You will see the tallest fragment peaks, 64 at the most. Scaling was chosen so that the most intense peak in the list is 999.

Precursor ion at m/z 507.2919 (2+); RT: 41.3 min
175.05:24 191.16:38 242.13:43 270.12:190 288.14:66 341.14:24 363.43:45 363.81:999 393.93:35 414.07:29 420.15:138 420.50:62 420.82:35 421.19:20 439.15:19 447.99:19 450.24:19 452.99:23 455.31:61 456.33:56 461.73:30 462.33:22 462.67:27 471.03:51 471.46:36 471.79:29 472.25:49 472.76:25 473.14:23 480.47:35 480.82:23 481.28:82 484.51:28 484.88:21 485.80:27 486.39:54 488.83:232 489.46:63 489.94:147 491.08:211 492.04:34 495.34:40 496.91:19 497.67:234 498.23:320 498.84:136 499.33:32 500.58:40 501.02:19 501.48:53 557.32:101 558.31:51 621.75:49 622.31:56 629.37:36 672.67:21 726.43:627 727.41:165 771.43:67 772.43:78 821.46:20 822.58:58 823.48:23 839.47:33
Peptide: SSLPGGGGLIR
Confidence in the match: 99%
Mods: none
Elemental formula: C43H76N14O14
Calculated monoisotopic mass: 1012.5665 Da
Precursor mass error: +2.7 ppm
Share of listed intensity explained: 47%
Bonds covered: 3 of 10
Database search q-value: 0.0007
Observed mass: 1012.569 Da
Residues the ladder does not order: G5-R11
Assigned peaks: [(629.37, "y7"), (726.43, "y8 +P"), (363.81, "y8²⁺"), (420.15, "y9²⁺ +L"), (481.28, "b6-H2O"), (270.12, "b3-H2O or y2-H2O"), (498.23, "prec-H2O²⁺"), (727.41, "y8 13C")]

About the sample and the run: Taxonomy: Arabidopsis thaliana. Recorded for this sample: strain: Col-0; material: seedlings; time: 12 days growth; extract: Strep-Tactin affinity purification of TST-AGO1 complexes. Peptides were generated by digestion with trypsin. Instrument: Orbitrap Fusion, CID. Fragment m/z values are accurate only to about 0.5.